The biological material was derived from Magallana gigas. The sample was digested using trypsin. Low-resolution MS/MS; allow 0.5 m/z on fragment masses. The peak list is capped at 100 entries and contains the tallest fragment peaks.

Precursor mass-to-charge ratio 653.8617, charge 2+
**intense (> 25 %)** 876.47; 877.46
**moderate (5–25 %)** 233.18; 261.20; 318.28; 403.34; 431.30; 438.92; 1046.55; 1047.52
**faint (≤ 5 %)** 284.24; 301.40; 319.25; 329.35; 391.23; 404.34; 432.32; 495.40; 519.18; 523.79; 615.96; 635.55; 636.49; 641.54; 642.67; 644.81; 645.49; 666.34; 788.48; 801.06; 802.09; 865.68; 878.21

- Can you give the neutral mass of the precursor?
  Taking the proton mass 1.00728 off the m/z and then multiplying by 2 gives 1305.709 Da.

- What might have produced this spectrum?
  FIGLPIFQTDR
How sure: very strong, 99%

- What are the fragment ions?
  233.18 a2, 261.20 b2, 318.28 b3, 391.23 y3, 403.34 a4, 431.30 b4, 432.32 b4 13C, 438.92 y7^2, 641.54 b6, 642.67 b6 13C, 644.81 parent-18^2, 666.34 y5, 788.48 b7, 876.47 y7, 877.46 y7 13C, 1046.55 y9, 1047.52 y9 13C